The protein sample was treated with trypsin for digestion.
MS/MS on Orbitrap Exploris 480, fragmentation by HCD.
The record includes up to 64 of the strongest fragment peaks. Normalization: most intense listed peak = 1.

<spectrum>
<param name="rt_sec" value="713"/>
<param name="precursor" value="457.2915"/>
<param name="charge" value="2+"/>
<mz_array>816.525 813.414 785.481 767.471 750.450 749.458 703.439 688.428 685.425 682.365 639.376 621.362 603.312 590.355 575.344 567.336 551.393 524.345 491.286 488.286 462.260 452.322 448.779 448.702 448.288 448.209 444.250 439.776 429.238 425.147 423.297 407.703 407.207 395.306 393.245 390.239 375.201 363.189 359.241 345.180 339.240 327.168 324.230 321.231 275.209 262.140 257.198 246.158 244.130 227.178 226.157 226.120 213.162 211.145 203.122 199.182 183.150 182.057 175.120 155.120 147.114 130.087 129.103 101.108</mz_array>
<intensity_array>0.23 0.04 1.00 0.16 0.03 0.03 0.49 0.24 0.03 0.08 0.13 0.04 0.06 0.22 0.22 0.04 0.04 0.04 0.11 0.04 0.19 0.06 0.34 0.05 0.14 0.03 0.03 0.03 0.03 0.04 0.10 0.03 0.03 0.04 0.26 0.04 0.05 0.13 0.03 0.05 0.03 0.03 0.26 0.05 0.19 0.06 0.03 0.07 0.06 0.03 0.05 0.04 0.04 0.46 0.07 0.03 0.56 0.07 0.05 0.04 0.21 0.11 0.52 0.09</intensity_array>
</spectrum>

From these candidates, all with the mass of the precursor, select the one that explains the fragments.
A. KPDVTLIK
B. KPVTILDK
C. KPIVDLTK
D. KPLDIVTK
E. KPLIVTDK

Candidate E.

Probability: 0.99
Matched peaks: a1 (101.108), y1-H2O (129.103), y1-NH3 (130.087), y1 (147.114), int. PL-CO (183.150), int. LI-CO (199.182), int. PL (211.145), int. IV (213.162), b2 (226.157), int. LI (227.178), y2-H2O (244.130), y2 (262.140), b3-H2O (321.231), int. PLI (324.230), b3 (339.240), y3-H2O (345.180), y3 (363.189), y7++ (393.245), int. PLIV (423.297), int. IVTD (429.238), y4-H2O (444.250), prec-H2O++ (448.288), prec-NH3++ (448.779), b4 (452.322), y4 (462.260), int. PLIVT (524.345), b5 (551.393), y5 (575.344), int. PLIVTD (639.376), y6 (688.428), b7-H2O (749.458), b7-NH3 (750.450), b7 (767.471), y7 (785.481)